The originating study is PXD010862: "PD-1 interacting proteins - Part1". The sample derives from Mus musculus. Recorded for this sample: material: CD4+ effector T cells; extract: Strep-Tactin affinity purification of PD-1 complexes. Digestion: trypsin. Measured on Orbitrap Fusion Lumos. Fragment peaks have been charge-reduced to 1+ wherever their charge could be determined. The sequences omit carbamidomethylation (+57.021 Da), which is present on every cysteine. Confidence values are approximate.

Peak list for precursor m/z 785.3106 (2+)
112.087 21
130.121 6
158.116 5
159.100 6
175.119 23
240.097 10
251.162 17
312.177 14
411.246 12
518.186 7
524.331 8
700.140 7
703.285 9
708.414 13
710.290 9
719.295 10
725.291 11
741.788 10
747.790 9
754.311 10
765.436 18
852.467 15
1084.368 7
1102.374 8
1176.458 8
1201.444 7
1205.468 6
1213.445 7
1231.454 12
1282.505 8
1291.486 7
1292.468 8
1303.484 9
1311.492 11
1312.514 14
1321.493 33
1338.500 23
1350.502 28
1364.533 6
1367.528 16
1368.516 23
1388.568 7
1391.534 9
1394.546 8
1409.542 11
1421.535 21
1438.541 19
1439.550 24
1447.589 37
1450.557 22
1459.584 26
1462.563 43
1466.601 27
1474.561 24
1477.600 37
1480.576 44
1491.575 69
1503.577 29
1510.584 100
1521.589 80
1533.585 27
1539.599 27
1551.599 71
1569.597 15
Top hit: QEYDESGPSIVHR with an iron(III) ion in place of three protons (+52.911 Da); the site is not settled
Conf.: possible, 40%
Not ruled out: n/a
Measured neutral mass: 1568.607 Da
Assignments:
112.09 → imm R-NH3
175.12 → y1
240.10 → b2-H2O
312.18 → y2
411.25 → y3
518.19 → b4-H2O
524.33 → y4
700.14 → b5-H2O
708.41 → y6
765.44 → y7
852.47 → y8
1312.51 → y11